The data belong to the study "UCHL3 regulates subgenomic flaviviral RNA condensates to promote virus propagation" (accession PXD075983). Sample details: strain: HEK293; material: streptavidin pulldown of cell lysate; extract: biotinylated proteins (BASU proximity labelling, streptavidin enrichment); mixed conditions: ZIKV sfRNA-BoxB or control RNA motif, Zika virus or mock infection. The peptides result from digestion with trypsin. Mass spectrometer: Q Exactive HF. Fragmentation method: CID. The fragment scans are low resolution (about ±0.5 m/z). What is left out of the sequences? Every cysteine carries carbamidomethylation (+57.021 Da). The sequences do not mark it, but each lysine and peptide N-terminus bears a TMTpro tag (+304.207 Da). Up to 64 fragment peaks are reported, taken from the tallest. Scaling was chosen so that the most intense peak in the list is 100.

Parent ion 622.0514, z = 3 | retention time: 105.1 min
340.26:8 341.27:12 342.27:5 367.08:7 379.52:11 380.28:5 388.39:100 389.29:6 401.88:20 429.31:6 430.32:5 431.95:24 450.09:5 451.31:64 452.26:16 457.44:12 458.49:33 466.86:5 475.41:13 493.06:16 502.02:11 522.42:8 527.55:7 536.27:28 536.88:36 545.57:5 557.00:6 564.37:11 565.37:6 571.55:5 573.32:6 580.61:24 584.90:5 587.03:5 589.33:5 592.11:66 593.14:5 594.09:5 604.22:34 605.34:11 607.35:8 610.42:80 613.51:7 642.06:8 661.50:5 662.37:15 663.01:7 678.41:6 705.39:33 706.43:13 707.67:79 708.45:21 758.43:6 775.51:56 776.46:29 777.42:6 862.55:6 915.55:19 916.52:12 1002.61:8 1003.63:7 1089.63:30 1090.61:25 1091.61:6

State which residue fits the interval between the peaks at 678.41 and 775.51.
The gap equals 97.10 and corresponds to proline (P), which has a residue mass of 97.05.

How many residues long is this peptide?
It has 12 residues.

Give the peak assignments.
388.39 is y4++, 707.67 is b11++, 451.31 is y1, 775.51 is y4, 705.39 is b4, 458.49 is b6++, 1089.63 is b8, 776.46 is y4 13C, 536.27 is b8-H2O++, 1090.61 is b8 13C, 580.61 is y8++, 431.95 is y5++, 401.88 is b5++, 915.55 is b6, 493.06 is b7-H2O++, 452.26 is y1 13C, 475.41 is y6++, 706.43 is b4 13C, 916.52 is b6 13C, 564.37 is y2, 502.02 is b7++, 1002.61 is b7, 678.41 is y3, 862.55 is y5, 758.43 is y4-NH3

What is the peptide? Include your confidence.
TVSLPLSSPNIK - 99%

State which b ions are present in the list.
b4, b5, b6, b7, b8 and b11.